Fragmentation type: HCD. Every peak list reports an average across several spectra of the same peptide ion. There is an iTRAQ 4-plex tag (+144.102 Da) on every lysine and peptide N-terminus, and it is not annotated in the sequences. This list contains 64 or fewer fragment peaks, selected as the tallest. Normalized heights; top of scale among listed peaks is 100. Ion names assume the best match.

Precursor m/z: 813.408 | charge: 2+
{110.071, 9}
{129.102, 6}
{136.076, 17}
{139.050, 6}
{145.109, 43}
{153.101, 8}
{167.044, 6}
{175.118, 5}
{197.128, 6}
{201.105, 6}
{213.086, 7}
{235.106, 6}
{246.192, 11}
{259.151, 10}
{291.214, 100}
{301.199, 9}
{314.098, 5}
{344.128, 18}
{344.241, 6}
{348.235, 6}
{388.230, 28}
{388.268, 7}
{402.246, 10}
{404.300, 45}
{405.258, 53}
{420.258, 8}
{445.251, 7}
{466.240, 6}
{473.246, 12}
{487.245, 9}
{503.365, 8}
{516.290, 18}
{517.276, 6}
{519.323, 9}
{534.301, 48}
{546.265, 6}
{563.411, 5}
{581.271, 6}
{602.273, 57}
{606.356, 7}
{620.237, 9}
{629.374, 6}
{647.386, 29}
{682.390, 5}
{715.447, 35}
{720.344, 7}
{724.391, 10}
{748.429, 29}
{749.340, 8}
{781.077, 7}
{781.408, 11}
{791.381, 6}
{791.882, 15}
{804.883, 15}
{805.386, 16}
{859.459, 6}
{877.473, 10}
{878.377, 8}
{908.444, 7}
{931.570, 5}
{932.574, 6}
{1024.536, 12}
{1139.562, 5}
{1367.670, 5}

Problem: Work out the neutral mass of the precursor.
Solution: That works out to 1624.801 Da: (m/z − 1.00728) × 2.

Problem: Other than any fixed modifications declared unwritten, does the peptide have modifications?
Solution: No modifications to list.

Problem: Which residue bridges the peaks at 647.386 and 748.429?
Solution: The separation is 101.043, consistent with threonine (T) at residue mass 101.048.

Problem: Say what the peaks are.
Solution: y1 +K 291.214, y2 +N 405.258, y3 +E 534.301, y4 +I 647.386, y5 +T 748.429, y6 +E 877.473, y7 +F 1024.536, y8 +D 1139.562, y10 +PM 1367.670, b1 +N 259.151, b3 +PM 487.245, b4 +D 602.273, b5 +F 749.340, b6 +E 878.377, y2-NH3 388.230, y3-H2O 516.290, y3-NH3 517.276, y4-H2O 629.374, y6-H2O 859.459, prec-NH3 2+ 804.883, int(PMD) 344.128, int(PMDFE) 620.237, tag ion 145.109, prec-NH3 2+ M+1 805.386

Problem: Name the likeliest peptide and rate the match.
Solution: NPMDFETIENK
Estimated confidence: 0.99
Also possible: none found